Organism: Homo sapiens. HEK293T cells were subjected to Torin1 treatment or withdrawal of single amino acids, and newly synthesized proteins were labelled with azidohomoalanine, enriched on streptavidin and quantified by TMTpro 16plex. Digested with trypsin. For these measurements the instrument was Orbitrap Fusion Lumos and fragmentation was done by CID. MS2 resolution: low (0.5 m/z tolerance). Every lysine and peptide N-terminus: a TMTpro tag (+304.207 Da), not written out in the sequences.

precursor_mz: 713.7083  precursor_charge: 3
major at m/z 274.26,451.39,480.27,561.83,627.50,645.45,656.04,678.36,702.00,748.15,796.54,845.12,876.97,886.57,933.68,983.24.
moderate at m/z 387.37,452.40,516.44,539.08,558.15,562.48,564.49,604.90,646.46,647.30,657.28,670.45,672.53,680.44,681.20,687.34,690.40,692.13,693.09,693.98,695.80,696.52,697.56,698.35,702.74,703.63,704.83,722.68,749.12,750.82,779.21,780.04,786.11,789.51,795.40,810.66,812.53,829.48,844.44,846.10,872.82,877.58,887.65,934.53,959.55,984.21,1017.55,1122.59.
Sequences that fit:
- YSLQYYMGLAEELVR (0.99)
Modifications: only the fixed ones; Chemical formula: C92[13C]7H152N20[15N]2O28S; Calculated mass: 2138.1043 Da; Bonds covered: 10 of 14; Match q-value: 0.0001; Residues whose order the peaks leave open: Y1-Q4, L9-A10
Marked peaks: y2 274.26, y3 387.37, y4 516.44, b6 2+ 561.83, b7 2+ 627.50, y5 645.45, y5 isotope 646.46, b8 2+ 656.04, y11 2+ 672.53, b10 2+ 748.15, b4 796.54, b11 2+ or y7-NH3 812.53, y7 829.48, b12 2+ 876.97, y8 886.57, y8 isotope 887.65, b13 2+ 933.68, b5 959.55, b14 2+ 983.24, y9 1017.55, b6 1122.59